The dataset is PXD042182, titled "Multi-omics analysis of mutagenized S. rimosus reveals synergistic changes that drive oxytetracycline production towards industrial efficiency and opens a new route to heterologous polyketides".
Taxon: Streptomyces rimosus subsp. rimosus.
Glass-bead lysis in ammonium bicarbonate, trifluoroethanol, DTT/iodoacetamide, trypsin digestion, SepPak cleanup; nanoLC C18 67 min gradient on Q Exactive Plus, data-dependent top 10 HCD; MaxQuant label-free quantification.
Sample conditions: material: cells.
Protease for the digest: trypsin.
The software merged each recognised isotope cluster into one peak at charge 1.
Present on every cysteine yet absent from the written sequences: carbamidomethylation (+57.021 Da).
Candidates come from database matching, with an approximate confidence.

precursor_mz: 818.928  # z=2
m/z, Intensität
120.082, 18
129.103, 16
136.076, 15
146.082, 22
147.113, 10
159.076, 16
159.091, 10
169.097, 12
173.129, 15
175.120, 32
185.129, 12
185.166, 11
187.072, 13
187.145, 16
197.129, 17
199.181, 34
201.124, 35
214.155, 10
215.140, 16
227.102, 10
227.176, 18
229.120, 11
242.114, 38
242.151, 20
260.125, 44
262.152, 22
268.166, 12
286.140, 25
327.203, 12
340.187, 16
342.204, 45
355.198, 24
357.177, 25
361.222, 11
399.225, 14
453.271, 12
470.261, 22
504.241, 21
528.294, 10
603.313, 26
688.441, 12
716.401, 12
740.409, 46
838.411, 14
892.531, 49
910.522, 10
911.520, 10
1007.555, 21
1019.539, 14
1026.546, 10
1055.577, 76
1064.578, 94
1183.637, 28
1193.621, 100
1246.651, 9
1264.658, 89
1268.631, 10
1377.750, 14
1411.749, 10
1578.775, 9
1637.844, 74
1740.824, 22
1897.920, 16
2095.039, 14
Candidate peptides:
  SATLAEGDGFTLLVSR [99%]
Chemical formula: C71H117N19O25; Cleavages seen: 11 of 15; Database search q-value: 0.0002; Protein: ATPase family associated with various cellular activities (AAA) (SRIMR7_32705, A0ABY3ZAL5); Location: 78-93; Taxon: Streptomyces rimosus
Ions assigned: [(175.120, "y1"), (262.152, "y2"), (361.222, "y3"), (688.441, "y6"), (892.531, "y8"), (1007.555, "y9"), (1064.578, "y10"), (1193.621, "y11"), (1264.658, "y12"), (1377.750, "y13"), (159.076, "b2"), (260.125, "b3"), (1246.651, "y12-H2O"), (242.114, "b3-H2O"), (355.198, "b4-H2O"), (120.082, "imm(F)")]